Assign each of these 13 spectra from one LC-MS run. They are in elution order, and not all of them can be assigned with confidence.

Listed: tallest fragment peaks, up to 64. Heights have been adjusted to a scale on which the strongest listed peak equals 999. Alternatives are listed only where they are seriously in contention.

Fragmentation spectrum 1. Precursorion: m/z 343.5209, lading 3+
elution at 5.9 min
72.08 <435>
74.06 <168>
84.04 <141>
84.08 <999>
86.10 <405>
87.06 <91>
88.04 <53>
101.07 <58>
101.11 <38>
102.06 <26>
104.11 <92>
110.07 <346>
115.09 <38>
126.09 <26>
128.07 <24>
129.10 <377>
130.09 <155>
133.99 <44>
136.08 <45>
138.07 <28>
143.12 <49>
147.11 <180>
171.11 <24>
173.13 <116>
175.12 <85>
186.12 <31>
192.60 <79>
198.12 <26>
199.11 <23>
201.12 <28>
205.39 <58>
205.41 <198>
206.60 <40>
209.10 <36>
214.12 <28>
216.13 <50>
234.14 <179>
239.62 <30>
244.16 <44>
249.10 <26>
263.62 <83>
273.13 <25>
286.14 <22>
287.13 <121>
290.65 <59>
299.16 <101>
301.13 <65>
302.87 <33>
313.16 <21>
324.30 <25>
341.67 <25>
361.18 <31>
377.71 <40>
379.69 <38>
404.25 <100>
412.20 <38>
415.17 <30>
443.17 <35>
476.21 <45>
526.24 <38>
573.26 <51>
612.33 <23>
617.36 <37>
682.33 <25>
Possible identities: unidentified
Precursor neutral mass: 1027.541 Da

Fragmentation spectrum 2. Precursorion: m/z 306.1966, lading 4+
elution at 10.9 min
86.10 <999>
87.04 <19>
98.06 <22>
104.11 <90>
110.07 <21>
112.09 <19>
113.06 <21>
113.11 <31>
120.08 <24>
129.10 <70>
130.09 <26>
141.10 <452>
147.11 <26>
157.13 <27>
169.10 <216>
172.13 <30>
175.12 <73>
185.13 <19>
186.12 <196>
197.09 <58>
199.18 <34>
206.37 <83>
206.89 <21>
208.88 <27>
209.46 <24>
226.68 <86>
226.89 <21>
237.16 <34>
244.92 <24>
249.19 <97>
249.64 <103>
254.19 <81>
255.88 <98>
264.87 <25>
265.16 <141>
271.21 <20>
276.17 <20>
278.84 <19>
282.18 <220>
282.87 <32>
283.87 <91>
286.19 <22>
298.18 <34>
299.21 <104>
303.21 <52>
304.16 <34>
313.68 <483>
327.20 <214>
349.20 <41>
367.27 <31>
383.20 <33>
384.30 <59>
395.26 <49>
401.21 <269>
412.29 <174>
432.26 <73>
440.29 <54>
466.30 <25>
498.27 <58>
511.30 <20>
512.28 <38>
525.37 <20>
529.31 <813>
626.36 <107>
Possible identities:
- IK(cam)IIAPPERK	0.70
Precursor neutral mass: 1220.757 Da
Explained peaks: 86.10 -> Imm-L/I; 529.31 -> y(4); 313.68 -> y(5)^2; 141.10 -> b(2)-H2O^2; 282.18 -> b(2)-NH3; 169.10 -> AP internal; 412.29 -> b(3); 265.16 -> y(4)^2; 626.36 -> y(5); 299.21 -> b(2); 254.19 -> b(4)-H2O^2; 432.26 -> y(3); 129.10 -> y(1)-H2O; 384.30 -> a(3); 303.21 -> y(2); 395.26 -> b(3)-NH3; 349.20 -> y(6)^2; 512.28 -> y(4)-NH3; 383.20 -> PER internal; 157.13 -> IA-CO internal; 147.11 -> y(1); 130.09 -> y(1)-NH3; 209.46 -> y(5)^3; 286.19 -> y(2)-NH3; 525.37 -> b(4); 271.21 -> a(2); 511.30 -> y(4)-H2O; 112.09 -> Imm-R-NH3; 185.13 -> IA internal

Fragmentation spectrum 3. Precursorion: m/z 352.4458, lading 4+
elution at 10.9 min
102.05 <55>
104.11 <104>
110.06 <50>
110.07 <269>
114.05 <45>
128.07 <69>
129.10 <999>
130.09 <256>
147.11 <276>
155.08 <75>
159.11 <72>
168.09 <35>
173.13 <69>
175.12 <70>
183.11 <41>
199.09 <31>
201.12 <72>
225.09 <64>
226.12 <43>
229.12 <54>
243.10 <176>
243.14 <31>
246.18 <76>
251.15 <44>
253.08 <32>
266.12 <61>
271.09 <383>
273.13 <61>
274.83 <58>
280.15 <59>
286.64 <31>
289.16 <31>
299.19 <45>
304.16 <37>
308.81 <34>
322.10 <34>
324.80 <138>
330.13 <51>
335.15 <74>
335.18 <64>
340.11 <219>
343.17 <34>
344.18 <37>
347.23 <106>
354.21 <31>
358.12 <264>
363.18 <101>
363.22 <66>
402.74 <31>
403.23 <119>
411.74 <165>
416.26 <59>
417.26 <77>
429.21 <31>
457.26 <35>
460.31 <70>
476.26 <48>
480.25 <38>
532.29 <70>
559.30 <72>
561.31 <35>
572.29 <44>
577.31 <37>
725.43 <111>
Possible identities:
- (+26)-EDSVKPGAHLTVK	0.85
Precursor error: -1.7 ppm | Explained intensity: 74% | Precursor neutral mass: 1405.754 Da | Residues whose order the peaks leave open: E1-D2, V4-K5, G7-A8
Explained peaks: 129.10 -> y(1)-H2O; 271.09 -> b(2); 147.11 -> y(1); 110.07 -> Imm-H; 358.12 -> b(3); 130.09 -> y(1)-NH3; 340.11 -> b(3)-H2O; 243.10 -> a(2); 411.74 -> y(8)^2; 403.23 -> y(8)-NH3^2; 725.43 -> y(7); 347.23 -> y(3); 363.18 -> PGAH internal; 246.18 -> y(2); 155.08 -> PG internal; 201.12 -> TV internal; 460.31 -> y(4); 173.13 -> TV-CO internal; 128.07 -> a(1); 363.22 -> y(7)^2; 266.12 -> GAH internal; 274.83 -> y(8)^3; 102.05 -> Imm-E; 330.13 -> a(3); 476.26 -> PGAHL internal; 299.19 -> y(5)^2; 251.15 -> HL internal; 572.29 -> b(11)-H2O^2; 226.12 -> PGA internal; 183.11 -> TV-H2O internal; 577.31 -> PGAHLT internal; 253.08 -> b(2)-H2O; 402.74 -> y(8)-H2O^2; 354.21 -> y(7)-H2O^2

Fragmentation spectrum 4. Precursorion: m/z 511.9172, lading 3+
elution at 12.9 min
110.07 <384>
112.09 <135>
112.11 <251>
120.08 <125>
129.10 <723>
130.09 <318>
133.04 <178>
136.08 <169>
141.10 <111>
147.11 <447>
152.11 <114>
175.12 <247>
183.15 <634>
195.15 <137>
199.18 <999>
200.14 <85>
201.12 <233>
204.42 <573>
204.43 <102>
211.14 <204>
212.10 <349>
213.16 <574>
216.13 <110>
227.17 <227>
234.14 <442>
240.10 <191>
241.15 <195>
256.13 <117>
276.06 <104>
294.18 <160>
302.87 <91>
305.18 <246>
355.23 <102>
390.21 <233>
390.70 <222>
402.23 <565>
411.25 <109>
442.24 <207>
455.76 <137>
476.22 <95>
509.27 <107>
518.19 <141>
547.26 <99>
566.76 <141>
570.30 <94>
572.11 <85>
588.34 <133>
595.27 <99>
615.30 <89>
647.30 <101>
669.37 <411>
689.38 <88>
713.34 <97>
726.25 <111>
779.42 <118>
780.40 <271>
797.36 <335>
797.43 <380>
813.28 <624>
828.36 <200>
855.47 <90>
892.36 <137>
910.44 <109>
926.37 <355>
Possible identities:
- (+26)-LTDC(cam)VVM(ox)RDPASK	0.40
Precursor neutral mass: 1532.730 Da
Explained peaks: 129.10 -> y(1)-H2O; 213.16 -> a(2); 402.23 -> y(4); 147.11 -> y(1); 234.14 -> y(2); 130.09 -> y(1)-NH3; 112.11 -> a(1); 305.18 -> y(3); 241.15 -> b(2); 133.04 -> Imm-C(cam); 566.76 -> b(9)^2; 112.09 -> Imm-R-NH3; 256.13 -> PAS internal; 216.13 -> y(2)-H2O; 647.30 -> y(11)^2; 855.47 -> y(8)-CH4SO; 615.30 -> y(11)-CH4SO^2

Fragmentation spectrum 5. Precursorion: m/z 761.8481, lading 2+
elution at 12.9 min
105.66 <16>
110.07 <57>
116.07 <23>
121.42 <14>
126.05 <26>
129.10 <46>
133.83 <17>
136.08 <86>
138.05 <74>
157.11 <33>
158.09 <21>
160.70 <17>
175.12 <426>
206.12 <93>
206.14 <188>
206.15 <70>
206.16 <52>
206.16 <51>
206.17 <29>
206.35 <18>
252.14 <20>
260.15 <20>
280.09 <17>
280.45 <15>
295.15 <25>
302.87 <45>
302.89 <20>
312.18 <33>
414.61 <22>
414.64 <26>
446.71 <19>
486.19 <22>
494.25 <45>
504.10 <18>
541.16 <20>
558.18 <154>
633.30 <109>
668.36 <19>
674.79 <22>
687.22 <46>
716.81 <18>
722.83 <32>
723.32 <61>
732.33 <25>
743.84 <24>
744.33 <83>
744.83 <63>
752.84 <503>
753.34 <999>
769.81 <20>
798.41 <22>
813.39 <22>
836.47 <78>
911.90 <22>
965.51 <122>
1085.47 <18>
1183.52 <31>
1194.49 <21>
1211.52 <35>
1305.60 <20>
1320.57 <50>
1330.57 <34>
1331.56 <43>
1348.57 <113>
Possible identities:
- QEYDEAGPSIVHR and a sodium ion in place of a proton (+21.982 Da), position not fixed by the fragments	0.30
Precursor neutral mass: 1521.682 Da
Explained peaks: 753.34 -> p-NH3^2; 752.84 -> p-H2O^2; 175.12 -> y(1); 558.18 -> b(4); 965.51 -> y(9); 1348.57 -> b(12); 136.08 -> Imm-Y; 836.47 -> y(8); 110.07 -> Imm-H; 1320.57 -> a(12); 687.22 -> b(5); 1331.56 -> b(12)-NH3; 1211.52 -> b(11); 1330.57 -> b(12)-H2O; 312.18 -> y(2); 157.11 -> y(1)-H2O; 1183.52 -> a(11); 295.15 -> y(2)-NH3; 674.79 -> b(12)^2; 158.09 -> y(1)-NH3; 1194.49 -> b(11)-NH3; 541.16 -> b(4)-NH3; 280.09 -> b(2)

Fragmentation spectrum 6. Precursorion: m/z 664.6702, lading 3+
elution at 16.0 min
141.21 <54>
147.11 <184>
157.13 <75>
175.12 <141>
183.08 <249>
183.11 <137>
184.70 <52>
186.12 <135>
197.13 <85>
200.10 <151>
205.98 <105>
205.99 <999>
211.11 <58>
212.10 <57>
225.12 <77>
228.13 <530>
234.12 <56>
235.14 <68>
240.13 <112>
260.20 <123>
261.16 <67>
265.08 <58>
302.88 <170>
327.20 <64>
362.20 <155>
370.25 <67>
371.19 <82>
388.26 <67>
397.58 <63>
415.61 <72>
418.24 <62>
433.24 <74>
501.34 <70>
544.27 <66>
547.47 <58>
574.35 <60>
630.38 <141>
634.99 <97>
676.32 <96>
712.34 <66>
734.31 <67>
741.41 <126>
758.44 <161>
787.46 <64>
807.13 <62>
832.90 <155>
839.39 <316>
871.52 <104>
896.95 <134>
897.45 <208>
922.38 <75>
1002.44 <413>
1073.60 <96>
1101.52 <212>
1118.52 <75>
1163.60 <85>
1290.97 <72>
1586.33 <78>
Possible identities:
- AQKDEEKM(diox)EIQEIQLK	0.85
Precursor error: +0.3 ppm | Explained intensity: 28% | Source protein: Tropomyosin alpha-1 chain (Tpm1, P58771) | Precursor neutral mass: 1990.989 Da | Residues whose order the peaks leave open: A1-Q2, D4-K7, M8-E9
Explained peaks: 183.08 -> b(2)-NH3; 897.45 -> y(14)^2 13C; 147.11 -> y(1); 758.44 -> y(6); 832.90 -> y(13)^2; 200.10 -> b(2); 630.38 -> y(5); 896.95 -> y(14)^2; 741.41 -> y(6)-NH3; 260.20 -> y(2); 871.52 -> y(7); 1163.60 -> y(9); 371.19 -> EIQ internal; 501.34 -> y(4); 370.25 -> y(3)-H2O; 388.26 -> y(3)

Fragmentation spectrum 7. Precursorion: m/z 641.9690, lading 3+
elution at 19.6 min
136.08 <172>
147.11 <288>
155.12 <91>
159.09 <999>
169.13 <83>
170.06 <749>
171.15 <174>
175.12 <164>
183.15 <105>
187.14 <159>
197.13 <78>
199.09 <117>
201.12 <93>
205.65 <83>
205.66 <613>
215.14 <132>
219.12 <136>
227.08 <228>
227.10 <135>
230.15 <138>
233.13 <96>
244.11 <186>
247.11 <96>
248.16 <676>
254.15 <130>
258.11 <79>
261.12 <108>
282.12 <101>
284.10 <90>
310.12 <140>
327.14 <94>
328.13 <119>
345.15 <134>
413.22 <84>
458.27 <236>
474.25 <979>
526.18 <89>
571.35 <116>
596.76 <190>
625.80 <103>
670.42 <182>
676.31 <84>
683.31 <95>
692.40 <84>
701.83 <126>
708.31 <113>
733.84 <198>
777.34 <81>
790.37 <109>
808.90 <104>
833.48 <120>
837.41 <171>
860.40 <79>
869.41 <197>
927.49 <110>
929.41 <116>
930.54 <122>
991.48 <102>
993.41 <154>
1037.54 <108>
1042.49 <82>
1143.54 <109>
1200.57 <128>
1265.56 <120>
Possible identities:
- WGTLTDC(cam)VVM(ox)RDPQ(deam)TK	0.98
Precursor error: -0.8 ppm | Explained intensity: 42% | Precursor neutral mass: 1922.885 Da | Residues whose order the peaks leave open: C7-V8, V9-D12, P13-Q14
Explained peaks: 159.09 -> Imm-W; 474.25 -> y(4); 248.16 -> y(2); 147.11 -> y(1); 733.84 -> y(12)^2; 869.41 -> y(15)^2; 244.11 -> b(2); 837.41 -> y(15)-CH4SO^2; 230.15 -> y(2)-H2O; 345.15 -> b(3); 701.83 -> y(12)-CH4SO^2; 927.49 -> y(8)-CH4SO; 790.37 -> y(13)^2; 625.80 -> y(10)^2; 991.48 -> y(8); 683.31 -> y(11)^2; 327.14 -> b(3)-H2O; 860.40 -> y(15)-H2O^2

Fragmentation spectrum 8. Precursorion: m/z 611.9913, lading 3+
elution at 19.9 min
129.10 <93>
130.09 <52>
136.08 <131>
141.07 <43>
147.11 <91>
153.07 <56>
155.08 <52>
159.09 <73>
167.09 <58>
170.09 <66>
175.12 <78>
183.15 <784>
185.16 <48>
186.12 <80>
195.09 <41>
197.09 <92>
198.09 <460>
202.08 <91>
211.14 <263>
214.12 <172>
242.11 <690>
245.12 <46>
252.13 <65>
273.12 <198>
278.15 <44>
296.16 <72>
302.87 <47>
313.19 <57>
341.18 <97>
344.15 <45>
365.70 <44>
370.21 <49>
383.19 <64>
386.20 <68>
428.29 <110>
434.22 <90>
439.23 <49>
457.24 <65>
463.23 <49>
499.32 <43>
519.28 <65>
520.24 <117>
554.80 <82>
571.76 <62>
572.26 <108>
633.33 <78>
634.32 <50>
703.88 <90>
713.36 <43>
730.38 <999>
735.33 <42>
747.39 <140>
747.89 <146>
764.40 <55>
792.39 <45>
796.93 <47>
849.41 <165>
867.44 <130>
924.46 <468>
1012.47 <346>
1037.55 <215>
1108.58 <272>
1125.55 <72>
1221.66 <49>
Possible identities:
- (+26)-TNVSGGAIALGHPLGGSGSR	0.75
Precursor neutral mass: 1832.952 Da
Explained peaks: 730.38 -> y(8); 183.15 -> PL-CO internal; 242.11 -> b(2); 924.46 -> y(10); 1108.58 -> y(12); 211.14 -> PL internal; 1037.55 -> y(11); 273.12 -> SGGA internal; 214.12 -> a(2); 747.89 -> y(17)^2 13C; 747.39 -> y(17)^2; 867.44 -> y(9); 520.24 -> y(6); 341.18 -> b(3); 202.08 -> SGG internal; 434.22 -> y(9)^2; 703.88 -> y(16)^2; 554.80 -> y(12)^2; 633.33 -> y(7); 175.12 -> y(1); 519.28 -> y(11)^2; 167.09 -> GH-CO internal; 313.19 -> a(3); 1221.66 -> y(13); 463.23 -> y(5); 796.93 -> y(18)^2; 245.12 -> y(2)-NH3; 365.70 -> y(8)^2; 713.36 -> y(8)-NH3; 195.09 -> GH internal

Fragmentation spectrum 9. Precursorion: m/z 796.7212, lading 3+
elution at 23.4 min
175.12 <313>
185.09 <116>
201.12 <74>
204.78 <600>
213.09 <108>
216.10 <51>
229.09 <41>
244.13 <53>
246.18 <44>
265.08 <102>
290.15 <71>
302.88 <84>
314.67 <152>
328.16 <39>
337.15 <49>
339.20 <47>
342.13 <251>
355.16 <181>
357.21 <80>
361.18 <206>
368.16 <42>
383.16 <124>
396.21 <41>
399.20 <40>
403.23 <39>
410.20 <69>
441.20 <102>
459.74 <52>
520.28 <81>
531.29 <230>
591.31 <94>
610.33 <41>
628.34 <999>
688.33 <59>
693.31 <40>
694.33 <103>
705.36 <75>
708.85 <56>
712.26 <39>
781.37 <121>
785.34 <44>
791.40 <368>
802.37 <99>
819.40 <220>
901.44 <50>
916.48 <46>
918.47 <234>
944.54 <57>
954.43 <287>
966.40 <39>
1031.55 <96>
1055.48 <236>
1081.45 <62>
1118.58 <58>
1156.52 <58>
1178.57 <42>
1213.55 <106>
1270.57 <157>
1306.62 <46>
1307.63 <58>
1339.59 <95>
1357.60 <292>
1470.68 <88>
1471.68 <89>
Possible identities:
- KDLYANNVLSGGTTM(diox)YPGIADR	0.90
Precursor error: -0.4 ppm | Explained intensity: 70% | Precursor neutral mass: 2387.142 Da | Residues whose order the peaks leave open: K1-D2, G18-I19
Explained peaks: 628.34 -> y(6); 791.40 -> y(7); 175.12 -> y(1); 1357.60 -> y(13); 954.43 -> y(8); 1055.48 -> y(9); 918.47 -> b(8); 531.29 -> y(5); 819.40 -> b(7); 361.18 -> y(3); 1270.57 -> y(12); 314.67 -> y(6)^2; 1213.55 -> y(11); 265.08 -> TM(diox) internal; 802.37 -> b(7)-NH3; 1031.55 -> b(9); 1339.59 -> y(13)-H2O; 591.31 -> b(5); 1471.68 -> y(14) 13C; 1470.68 -> y(14); 520.28 -> b(4); 357.21 -> b(3); 705.36 -> b(6); 201.12 -> LS internal; 290.15 -> y(2); 410.20 -> b(7)^2; 688.33 -> b(6)-NH3; 1118.58 -> b(10); 1156.52 -> y(10); 708.85 -> b(14)-H2O^2; 244.13 -> b(2); 459.74 -> b(8)^2; 216.10 -> GGT internal; 901.44 -> b(8)-NH3; 339.20 -> b(3)-H2O; 610.33 -> y(6)-H2O; 229.09 -> NN internal; 396.21 -> y(7)^2; 399.20 -> ANNV internal; 328.16 -> NNV internal

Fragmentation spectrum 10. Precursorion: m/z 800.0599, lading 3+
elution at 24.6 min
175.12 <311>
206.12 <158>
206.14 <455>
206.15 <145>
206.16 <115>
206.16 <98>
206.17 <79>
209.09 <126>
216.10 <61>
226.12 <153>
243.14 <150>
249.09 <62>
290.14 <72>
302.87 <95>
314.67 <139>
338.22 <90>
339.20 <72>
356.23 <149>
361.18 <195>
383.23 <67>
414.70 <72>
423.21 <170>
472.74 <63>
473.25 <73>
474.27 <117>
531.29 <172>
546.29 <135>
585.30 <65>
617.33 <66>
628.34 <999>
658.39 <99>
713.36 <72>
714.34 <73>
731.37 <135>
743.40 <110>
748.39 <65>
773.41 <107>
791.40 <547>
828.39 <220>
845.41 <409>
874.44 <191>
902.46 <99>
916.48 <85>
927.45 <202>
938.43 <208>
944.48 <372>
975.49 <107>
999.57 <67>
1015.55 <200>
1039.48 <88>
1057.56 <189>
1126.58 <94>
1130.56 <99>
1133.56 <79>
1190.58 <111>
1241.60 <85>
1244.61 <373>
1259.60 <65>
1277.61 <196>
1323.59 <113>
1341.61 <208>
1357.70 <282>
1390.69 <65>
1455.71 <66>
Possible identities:
- (+26)-KDLYANNVLSGGTTM(ox)YPGIADR	0.80
Precursor neutral mass: 2397.158 Da
Explained peaks: 628.34 -> y(6); 791.40 -> y(7); 845.41 -> b(7); 944.48 -> b(8); 175.12 -> y(1); 828.39 -> b(7)-NH3; 1341.61 -> y(13); 938.43 -> y(8); 927.45 -> b(8)-NH3; 1277.61 -> y(13)-CH4SO; 361.18 -> y(3); 874.44 -> y(8)-CH4SO; 1057.56 -> b(9); 531.29 -> y(5); 423.21 -> b(7)^2; 314.67 -> y(6)^2; 731.37 -> b(6); 546.29 -> b(4); 474.27 -> y(4); 1323.59 -> y(13)-H2O; 1190.58 -> y(12)-CH4SO; 975.49 -> y(9)-CH4SO; 1039.48 -> y(9); 916.48 -> a(8); 1133.56 -> y(11)-CH4SO; 473.25 -> b(8)^2 13C; 714.34 -> b(6)-NH3; 713.36 -> b(6)-H2O; 414.70 -> b(7)-NH3^2; 339.20 -> PGIA internal; 290.14 -> y(2); 383.23 -> b(3); 617.33 -> b(5); 1390.69 -> y(14)-CH4SO; 472.74 -> b(8)^2; 249.09 -> TM(ox) internal; 216.10 -> GGT internal

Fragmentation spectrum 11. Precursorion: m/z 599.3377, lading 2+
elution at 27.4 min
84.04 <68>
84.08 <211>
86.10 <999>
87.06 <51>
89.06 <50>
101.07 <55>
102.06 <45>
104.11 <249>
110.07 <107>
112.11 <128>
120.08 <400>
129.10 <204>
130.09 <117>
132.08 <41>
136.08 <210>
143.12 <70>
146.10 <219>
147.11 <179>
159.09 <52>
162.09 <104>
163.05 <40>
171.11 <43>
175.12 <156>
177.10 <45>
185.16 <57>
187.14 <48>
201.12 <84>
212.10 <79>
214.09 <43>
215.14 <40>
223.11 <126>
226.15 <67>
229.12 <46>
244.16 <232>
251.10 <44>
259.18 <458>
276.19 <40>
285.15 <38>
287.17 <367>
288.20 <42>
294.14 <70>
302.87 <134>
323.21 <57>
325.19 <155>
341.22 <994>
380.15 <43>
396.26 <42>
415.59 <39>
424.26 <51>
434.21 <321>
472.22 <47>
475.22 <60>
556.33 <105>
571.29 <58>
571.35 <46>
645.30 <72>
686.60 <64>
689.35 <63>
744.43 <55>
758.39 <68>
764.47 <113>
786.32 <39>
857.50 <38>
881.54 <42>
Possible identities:
- (+26)-LFM(ox)PNLVPPK	0.90
Precursor error: -1.6 ppm | Explained intensity: 64% | Source protein: Troponin T, cardiac muscle (Tnnt2, P50752) | Precursor neutral mass: 1196.661 Da | Residues whose order the peaks leave open: L1-F2, P4-N5
Explained peaks: 86.10 -> Imm-L/I; 341.22 -> y(3); 259.18 -> a(2); 120.08 -> Imm-F; 287.17 -> b(2); 434.21 -> b(3); 244.16 -> y(2); 84.08 -> Imm-K-NH3; 129.10 -> y(1)-H2O; 147.11 -> y(1); 325.19 -> PNL internal; 112.11 -> a(1); 130.09 -> y(1)-NH3; 764.47 -> y(7); 212.10 -> PN internal; 645.30 -> b(5); 758.39 -> b(6); 226.15 -> y(2)-H2O; 323.21 -> y(3)-H2O; 424.26 -> PNLV internal; 87.06 -> Imm-N; 472.22 -> M(ox)PNL internal

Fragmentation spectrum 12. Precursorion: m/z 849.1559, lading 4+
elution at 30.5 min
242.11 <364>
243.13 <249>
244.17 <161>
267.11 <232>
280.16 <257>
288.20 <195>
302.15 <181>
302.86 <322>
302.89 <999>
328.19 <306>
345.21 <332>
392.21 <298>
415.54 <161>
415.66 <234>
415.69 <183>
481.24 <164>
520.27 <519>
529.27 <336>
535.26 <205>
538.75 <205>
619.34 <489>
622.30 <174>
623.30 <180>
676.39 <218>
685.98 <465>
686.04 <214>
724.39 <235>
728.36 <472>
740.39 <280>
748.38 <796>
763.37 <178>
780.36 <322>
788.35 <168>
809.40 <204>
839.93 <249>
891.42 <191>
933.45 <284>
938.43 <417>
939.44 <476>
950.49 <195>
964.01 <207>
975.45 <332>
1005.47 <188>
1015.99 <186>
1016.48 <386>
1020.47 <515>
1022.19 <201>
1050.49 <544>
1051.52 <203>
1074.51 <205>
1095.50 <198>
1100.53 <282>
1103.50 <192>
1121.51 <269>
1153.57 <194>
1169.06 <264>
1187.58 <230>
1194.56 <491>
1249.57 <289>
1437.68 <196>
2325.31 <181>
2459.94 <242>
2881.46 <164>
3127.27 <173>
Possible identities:
- KDIENQYETQITQIEHEVSSSGQEVQSSAK via the M+1 peak	0.80
- KDIENQYETQITQ(deam)IEHEVSSSGQEVQSSAK	0.10
A deamidated peptide is hard to tell from a heavier isotope of the unmodified one.
Source protein: Keratin, type I cytoskeletal 9 (KRT9, P35527) | Precursor neutral mass: 3392.594 Da (M+1 peak)
Explained peaks (best match): 748.38 -> y(7); 1050.49 -> b(17)^2; 520.27 -> y(5); 1020.47 -> b(8); 1194.56 -> y(12); 619.34 -> y(6); 728.36 -> b(6); 1016.48 -> y(19)^2 13C; 780.36 -> y(15)^2; 392.21 -> y(4); 1249.57 -> b(10); 933.45 -> y(9); 1121.51 -> b(9); 1103.50 -> b(9)-H2O; 891.42 -> b(7); 1015.99 -> y(19)^2

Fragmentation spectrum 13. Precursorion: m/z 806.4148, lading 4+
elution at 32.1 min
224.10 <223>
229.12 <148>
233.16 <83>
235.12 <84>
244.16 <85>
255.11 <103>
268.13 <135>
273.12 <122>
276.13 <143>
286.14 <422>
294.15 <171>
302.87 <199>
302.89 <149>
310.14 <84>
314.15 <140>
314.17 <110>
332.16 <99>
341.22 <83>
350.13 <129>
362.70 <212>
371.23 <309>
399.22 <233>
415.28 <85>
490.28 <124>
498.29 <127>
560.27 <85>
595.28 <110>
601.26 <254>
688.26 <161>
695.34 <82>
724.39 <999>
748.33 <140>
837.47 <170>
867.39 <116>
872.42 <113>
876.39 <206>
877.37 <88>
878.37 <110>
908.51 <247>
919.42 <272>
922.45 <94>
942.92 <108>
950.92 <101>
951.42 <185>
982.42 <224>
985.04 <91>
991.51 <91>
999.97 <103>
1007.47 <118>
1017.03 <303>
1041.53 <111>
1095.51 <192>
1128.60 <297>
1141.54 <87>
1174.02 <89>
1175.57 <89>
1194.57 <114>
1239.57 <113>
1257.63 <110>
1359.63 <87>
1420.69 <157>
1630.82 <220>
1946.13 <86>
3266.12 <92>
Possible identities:
- (+26)-TTGIVLDSGDGVTHNVPIYEGYALPHAIMR	0.40
Precursor neutral mass: 3221.630 Da
Explained peaks: 724.39 -> y(6); 286.14 -> b(3); 371.23 -> a(4); 1128.60 -> y(10); 908.51 -> y(8); 399.22 -> b(4); 1630.82 -> y(14); 362.70 -> y(6)^2; 837.47 -> y(7); 1420.69 -> y(12); 229.12 -> b(2); 268.13 -> b(3)-H2O; 350.13 -> YEG internal; 498.29 -> b(5); 490.28 -> y(4); 1041.53 -> y(18)^2; 1257.63 -> y(11); 314.17 -> y(5)^2; 560.27 -> PIYEG internal

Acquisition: Source organism: Mus musculus. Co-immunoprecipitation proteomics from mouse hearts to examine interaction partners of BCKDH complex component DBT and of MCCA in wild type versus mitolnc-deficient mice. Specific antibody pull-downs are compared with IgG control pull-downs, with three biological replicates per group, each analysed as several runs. Conditions of this sample: treatment: anti-MCCA antibody pull-down. Proteins were subjected to digestion with trypsin. Acquisition: HCD on Q Exactive.